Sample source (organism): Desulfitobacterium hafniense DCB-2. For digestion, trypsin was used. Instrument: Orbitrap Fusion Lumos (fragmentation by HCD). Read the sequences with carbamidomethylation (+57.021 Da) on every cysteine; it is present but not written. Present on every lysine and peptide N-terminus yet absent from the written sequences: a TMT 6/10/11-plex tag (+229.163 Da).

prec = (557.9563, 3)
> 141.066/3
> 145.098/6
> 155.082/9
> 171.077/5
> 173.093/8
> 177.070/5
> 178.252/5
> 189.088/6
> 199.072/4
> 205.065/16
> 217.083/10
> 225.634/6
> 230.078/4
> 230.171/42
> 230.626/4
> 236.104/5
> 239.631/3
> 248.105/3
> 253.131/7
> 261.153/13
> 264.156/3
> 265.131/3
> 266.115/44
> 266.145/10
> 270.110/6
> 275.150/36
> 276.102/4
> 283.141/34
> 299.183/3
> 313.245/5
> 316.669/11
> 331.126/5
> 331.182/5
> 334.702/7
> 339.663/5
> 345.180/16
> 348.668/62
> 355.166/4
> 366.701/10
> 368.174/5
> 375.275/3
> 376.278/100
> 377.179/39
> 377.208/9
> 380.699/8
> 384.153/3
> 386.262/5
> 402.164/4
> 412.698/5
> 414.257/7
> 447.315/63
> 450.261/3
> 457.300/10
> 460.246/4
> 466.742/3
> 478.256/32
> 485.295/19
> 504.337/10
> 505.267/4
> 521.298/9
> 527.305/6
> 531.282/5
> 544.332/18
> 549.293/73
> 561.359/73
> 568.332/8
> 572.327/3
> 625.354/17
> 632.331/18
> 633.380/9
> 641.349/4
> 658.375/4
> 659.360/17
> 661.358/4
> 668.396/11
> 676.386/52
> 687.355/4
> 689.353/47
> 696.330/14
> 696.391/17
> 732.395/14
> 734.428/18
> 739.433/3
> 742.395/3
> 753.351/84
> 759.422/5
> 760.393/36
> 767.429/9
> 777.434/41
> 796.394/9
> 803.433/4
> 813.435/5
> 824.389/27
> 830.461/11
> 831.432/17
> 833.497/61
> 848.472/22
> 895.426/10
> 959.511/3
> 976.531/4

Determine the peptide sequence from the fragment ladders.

The precursor m/z of 557.9563 at charge 3+ translates to a neutral mass of 1670.847 Da.

y series, C-terminal residue first, counted from water plus a proton (19.018):
y1 376.278: +357.260 = K(+229.16)
y2 447.315: +71.037 = A
y3 561.359: +114.044 = N
y4 676.386: +115.027 = D
y5 777.434: +101.048 = T
y6 848.472: +71.038 = A
y(n) 976.531: +128.059 = possibly Q, or A + G (order not shown)
Remaining mass between the last y ion and MH+: 695.32 = a stretch of undetermined residues

We read the b series from the N-terminus, starting from a proton (1.007):
b1 377.208: +376.201 = M(+15.99) with the terminal +229.16
b2 478.256: +101.048 = T
b3 549.293: +71.037 = A
b4 696.330: +147.037 = M(+15.99)
b5 753.351: +57.021 = G
b6 824.389: +71.038 = A
b7 895.426: +71.037 = A

The matched peptide reads M(ox)TAM(ox)GAATDNAK and has a calculated mass of 1670.837 Da.

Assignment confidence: 0.99
What each peak is: 145.098 -> internal-TA-CO | 155.082 -> internal-TA-H2O | 173.093 -> internal-TA | 177.070 -> internal-M(ox)G-CO | 189.088 -> internal-TD-CO | 199.072 -> internal-TD-H2O | 205.065 -> internal-M(ox)G | 217.083 -> internal-TD | 230.078 -> internal-DN | 230.171 -> intact tag | 276.102 -> internal-AM(ox)G | 331.126 -> internal-TDN | 376.278 -> y1 | 377.208 -> b1 | 402.164 -> internal-ATDN | 414.257 -> b2-CH4SO | 447.315 -> y2 | 450.261 -> a2 | 460.246 -> b2-H2O | 478.256 -> b2 | 485.295 -> b3-CH4SO | 521.298 -> a3 | 531.282 -> b3-H2O | 544.332 -> y3-NH3 | 549.293 -> b3 | 561.359 -> y3 | 632.331 -> b4-CH4SO | 658.375 -> y4-H2O | 659.360 -> y4-NH3 | 676.386 -> y4 | 689.353 -> b5-CH4SO | 696.330 -> b4 | 753.351 -> b5 | 759.422 -> y5-H2O | 760.393 -> b6-CH4SO | 777.434 -> y5 | 796.394 -> a6 | 824.389 -> b6 | 830.461 -> y6-H2O | 831.432 -> b7-CH4SO | 848.472 -> y6 | 895.426 -> b7 | 959.511 -> y8-NH3 | 976.531 -> y8